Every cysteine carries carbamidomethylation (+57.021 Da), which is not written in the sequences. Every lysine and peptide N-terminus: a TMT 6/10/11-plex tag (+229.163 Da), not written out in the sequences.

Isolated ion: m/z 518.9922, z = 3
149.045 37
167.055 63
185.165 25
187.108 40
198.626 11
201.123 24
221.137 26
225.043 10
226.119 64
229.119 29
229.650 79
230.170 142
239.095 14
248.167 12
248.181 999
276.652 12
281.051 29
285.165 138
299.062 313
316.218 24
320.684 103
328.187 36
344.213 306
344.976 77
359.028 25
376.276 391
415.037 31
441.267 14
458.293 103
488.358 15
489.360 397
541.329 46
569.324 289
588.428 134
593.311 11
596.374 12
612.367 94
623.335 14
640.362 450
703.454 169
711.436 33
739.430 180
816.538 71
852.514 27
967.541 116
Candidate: NPQAVLDVLK
Match confidence: 99%
Other possibilities: nothing close
PTMs: only the fixed ones; Backbone bonds with an ion: 9 of 9; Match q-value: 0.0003; Precursor neutral mass: 1553.955 Da
Interpreted peaks:
  201.123 internal LD-CO
  226.119 internal PQ
  229.119 internal LD
  230.170 cleaved tag
  316.218 a1
  328.187 internal VLD
  344.213 b1
  376.276 y1
  441.267 b2
  489.360 y2
  541.329 a3
  569.324 b3
  588.428 y3
  612.367 a4
  623.335 b4-NH3
  640.362 b4
  703.454 y4
  711.436 a5
  739.430 b5
  816.538 y5
  852.514 b6
  967.541 b7

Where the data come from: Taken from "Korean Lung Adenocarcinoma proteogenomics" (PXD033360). Species of origin: Homo sapiens. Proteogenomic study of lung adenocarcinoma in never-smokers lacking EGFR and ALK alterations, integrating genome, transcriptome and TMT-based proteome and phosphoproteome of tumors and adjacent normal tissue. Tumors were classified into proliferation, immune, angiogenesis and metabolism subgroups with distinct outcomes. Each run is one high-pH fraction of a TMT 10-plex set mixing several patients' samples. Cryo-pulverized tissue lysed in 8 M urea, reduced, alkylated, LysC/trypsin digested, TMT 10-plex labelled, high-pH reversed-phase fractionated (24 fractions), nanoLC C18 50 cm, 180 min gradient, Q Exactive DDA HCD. Sample details: material: lung tissue; clinical group: never-smoker lung adenocarcinoma without EGFR or ALK alteration; extract: tryptic peptides, high-pH reversed-phase fraction, global proteome; fraction: 15. Enzyme used for proteolysis: trypsin. Instrument used: Q Exactive. Fragmentation used: HCD.